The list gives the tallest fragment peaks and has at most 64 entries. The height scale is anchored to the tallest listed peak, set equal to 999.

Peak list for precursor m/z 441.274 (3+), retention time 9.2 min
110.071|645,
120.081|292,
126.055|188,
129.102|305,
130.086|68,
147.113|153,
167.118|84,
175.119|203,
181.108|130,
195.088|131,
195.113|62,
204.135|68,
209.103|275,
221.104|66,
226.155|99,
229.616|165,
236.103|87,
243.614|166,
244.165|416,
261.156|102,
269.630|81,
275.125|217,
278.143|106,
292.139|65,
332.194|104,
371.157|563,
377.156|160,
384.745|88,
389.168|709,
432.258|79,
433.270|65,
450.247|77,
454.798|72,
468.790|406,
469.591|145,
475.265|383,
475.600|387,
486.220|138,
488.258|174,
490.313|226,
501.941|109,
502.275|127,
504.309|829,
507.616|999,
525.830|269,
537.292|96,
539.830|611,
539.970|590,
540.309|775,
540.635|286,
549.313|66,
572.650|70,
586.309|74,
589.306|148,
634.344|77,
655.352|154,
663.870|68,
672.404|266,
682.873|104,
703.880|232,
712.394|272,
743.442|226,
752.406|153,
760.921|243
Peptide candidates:
  RRLVTAAPAAAPK, 99%
Mods: none
Theoretical neutral mass: 1320.7990 Da
Share of listed intensity explained: 21%
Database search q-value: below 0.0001
Protein: Uncharacterized protein (Amuc_0126, B2ULS6)
Labelled peaks: 129.10 y(1)-H2O | 130.09 y(1)-NH3 | 147.11 y(1) | 226.16 y(2)-H2O | 244.17 y(2) | 384.75 b(7) 2+ | 433.27 b(8) 2+ | 468.79 b(9) 2+ | 504.31 b(10) 2+ | 539.83 b(11) 2+

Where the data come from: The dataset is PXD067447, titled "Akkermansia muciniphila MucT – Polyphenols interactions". The origin of the sample is Akkermansia muciniphila ATCC BAA-835. Conditions of this sample: strain: MucT (ATCC BAA-835); material: cells; medium: basal medium; treatment: vehicle control; time: 12 h. Digestion was done with trypsin. Spectra were recorded on Orbitrap Exploris 480 using HCD fragmentation.